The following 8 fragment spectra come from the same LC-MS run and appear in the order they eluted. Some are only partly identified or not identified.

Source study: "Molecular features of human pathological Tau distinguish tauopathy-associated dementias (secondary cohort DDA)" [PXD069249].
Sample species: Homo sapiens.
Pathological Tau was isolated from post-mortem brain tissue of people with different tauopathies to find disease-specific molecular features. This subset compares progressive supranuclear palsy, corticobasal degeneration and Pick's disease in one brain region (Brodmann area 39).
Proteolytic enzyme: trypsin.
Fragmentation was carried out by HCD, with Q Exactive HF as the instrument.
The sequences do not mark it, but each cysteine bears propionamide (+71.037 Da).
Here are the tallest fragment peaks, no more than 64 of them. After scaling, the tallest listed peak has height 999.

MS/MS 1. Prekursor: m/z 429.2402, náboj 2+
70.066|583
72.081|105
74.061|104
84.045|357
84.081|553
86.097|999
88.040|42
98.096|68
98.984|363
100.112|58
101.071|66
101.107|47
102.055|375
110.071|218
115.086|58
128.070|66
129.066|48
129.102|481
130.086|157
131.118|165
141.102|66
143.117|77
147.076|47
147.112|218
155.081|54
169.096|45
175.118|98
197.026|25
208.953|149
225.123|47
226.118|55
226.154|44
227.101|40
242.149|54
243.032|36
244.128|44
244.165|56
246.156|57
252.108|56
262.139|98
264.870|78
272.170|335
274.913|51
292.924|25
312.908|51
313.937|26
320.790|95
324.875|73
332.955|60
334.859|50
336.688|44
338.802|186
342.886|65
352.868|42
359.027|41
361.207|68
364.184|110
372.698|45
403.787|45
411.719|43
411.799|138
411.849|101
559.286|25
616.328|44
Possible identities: unassigned

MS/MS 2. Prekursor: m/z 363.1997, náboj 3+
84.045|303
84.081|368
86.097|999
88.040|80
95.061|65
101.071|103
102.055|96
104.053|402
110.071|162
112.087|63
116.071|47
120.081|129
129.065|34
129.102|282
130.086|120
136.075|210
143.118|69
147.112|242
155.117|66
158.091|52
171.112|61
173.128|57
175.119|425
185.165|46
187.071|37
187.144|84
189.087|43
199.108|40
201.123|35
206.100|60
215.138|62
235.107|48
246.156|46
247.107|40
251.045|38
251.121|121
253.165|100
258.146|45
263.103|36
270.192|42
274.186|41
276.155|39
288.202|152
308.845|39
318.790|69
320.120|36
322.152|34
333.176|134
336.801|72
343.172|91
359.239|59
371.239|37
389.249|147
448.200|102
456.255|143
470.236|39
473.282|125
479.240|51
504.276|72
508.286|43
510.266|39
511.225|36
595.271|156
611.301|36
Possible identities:
1. IRADQDTIR [fairly confident]
Mods: none | Formula: C44H78N16O16 | Calculated mass: 1086.5782 Da | Order not shown by the fragments: I1-R2, A3-D4
Peak annotations:
* 86.10 = L/I immonium
* 175.12 = y1
* 84.05 = Q-NH3 immonium
* 288.20 = y2
* 389.25 = y3
* 456.26 = b4
* 101.07 = Q immonium
* 253.17 = b2-NH3
* 343.17 = int. RAD
* 88.04 = D immonium
* 504.28 = y4
* 112.09 = R-NH3 immonium
* 158.09 = y1-NH3
* 479.24 = y8-NH3²⁺
* 270.19 = b2
* 371.24 = y3-H2O

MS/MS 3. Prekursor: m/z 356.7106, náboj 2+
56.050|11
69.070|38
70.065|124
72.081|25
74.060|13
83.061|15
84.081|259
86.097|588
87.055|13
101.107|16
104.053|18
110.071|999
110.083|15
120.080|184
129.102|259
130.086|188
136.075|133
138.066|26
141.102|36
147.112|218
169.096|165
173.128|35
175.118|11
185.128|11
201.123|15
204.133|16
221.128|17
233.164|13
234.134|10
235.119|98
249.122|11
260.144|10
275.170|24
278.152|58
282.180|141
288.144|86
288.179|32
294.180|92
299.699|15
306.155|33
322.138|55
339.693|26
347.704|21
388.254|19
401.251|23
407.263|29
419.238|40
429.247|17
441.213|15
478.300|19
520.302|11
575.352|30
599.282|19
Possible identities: not identified

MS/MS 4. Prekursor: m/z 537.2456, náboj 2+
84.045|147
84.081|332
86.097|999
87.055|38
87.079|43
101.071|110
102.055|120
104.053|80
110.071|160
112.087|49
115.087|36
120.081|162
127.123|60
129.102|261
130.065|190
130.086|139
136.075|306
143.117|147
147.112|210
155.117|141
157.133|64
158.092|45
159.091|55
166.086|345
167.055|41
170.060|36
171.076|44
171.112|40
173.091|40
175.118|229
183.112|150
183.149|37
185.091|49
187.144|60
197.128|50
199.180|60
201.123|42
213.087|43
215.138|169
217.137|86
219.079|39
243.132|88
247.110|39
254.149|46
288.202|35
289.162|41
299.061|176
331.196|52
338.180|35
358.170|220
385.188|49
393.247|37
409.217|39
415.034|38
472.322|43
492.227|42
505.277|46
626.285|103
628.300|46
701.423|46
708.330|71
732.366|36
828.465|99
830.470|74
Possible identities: no reliable match

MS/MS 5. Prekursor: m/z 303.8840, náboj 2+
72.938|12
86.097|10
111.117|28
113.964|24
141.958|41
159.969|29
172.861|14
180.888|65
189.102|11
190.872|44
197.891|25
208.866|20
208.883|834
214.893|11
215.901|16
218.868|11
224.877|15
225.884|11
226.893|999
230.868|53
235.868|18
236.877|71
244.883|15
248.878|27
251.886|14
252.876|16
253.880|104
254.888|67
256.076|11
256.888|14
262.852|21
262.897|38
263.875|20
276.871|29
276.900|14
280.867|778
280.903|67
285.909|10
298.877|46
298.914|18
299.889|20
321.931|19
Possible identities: no peptide assigned

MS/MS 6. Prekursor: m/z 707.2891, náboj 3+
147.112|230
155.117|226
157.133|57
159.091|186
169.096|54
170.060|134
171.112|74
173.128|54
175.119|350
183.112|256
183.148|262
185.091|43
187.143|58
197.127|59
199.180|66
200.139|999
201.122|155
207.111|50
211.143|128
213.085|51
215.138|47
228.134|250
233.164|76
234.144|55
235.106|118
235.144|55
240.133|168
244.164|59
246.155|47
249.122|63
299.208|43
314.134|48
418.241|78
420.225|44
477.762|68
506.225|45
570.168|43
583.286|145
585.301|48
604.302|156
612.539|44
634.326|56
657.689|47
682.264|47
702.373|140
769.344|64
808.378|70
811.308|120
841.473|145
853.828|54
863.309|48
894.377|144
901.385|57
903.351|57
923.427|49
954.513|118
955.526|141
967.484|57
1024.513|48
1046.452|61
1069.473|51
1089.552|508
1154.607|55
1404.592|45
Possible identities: no reliable match

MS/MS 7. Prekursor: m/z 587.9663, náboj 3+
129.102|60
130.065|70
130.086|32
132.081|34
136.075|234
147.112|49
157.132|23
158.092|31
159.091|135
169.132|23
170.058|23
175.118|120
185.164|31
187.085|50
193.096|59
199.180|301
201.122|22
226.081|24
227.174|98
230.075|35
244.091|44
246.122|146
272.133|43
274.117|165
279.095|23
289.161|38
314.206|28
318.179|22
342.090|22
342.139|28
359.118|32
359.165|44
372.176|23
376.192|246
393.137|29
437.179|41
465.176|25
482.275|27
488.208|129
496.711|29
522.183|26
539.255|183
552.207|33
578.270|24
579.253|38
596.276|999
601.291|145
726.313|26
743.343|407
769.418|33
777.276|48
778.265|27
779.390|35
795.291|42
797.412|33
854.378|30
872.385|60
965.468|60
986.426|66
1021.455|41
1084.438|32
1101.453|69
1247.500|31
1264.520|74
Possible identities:
1. RTDDIPVWDQEFLK [leaning]
Peak annotations:
* 601.29 = b5
* 159.09 = W immonium
* 488.21 = b4
* 129.10 = y1-H2O
* 965.47 = y7
* 147.11 = y1
* 779.39 = y6
* 797.41 = b7
* 769.42 = a7
* 130.09 = y1-NH3
Probably co-isolated: LISWYDNEFGYSNR [z=3] - y1 175.12, b2 227.17, y2 289.16, b3 314.21, y3 376.19, y4 539.26, y5 596.28, y6 743.34, y7 872.39, y8 986.43, b8 1021.46, y9 1101.45, y10 1264.52

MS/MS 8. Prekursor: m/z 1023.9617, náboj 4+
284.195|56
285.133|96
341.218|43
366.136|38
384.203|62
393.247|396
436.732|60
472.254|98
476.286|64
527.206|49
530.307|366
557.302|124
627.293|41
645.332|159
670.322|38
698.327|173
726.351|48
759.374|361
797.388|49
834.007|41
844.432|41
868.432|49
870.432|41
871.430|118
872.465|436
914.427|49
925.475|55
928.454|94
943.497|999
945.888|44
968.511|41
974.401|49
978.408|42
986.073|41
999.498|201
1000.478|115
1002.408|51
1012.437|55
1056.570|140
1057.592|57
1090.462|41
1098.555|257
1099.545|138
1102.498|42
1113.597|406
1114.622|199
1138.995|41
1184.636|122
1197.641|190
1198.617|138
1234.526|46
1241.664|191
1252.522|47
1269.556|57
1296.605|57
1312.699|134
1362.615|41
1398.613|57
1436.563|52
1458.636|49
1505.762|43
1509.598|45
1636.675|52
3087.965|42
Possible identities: no confident match